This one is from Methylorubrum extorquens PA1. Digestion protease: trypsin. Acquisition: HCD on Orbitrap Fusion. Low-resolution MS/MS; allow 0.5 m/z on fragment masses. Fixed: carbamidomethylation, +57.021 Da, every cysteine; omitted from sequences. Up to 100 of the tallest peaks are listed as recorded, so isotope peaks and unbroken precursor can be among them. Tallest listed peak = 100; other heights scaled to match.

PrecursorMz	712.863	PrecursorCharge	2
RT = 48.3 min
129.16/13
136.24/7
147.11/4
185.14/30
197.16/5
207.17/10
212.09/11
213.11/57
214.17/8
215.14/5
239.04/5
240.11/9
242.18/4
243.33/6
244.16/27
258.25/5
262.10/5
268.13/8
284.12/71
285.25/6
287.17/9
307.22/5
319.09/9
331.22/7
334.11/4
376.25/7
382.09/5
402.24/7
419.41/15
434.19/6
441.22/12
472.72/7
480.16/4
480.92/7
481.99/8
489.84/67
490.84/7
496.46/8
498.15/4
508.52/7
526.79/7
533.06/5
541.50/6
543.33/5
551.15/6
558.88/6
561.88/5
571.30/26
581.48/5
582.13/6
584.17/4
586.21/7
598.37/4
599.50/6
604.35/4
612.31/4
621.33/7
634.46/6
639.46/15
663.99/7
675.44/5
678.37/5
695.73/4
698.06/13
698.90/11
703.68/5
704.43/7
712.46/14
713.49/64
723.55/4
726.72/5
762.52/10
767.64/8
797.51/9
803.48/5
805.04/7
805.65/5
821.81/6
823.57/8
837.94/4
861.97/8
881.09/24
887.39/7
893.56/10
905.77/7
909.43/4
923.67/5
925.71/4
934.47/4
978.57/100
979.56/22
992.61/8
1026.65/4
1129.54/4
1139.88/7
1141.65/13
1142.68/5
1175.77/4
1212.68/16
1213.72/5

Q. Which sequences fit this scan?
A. {"VLAYPNQTFESR": 0.99}

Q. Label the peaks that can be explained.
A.
- 136.24: Y immonium
- 185.14: a2+
- 213.11: b2+
- 244.16: y2-H2O+
- 262.10: y2+
- 284.12: b3+
- 419.41: a4+
- 441.22: y7++
- 489.84: y8++
- 571.30: y9++
- 639.46: y5+
- 767.64: y6+
- 978.57: y8+
- 979.56: y8+ isotope
- 1141.65: y9+
- 1142.68: y9+ isotope
- 1212.68: y10+
- 1213.72: y10+ isotope

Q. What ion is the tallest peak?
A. m/z 978.57 is y8+: the last 8 residues (PNQTFESR), charge 1+.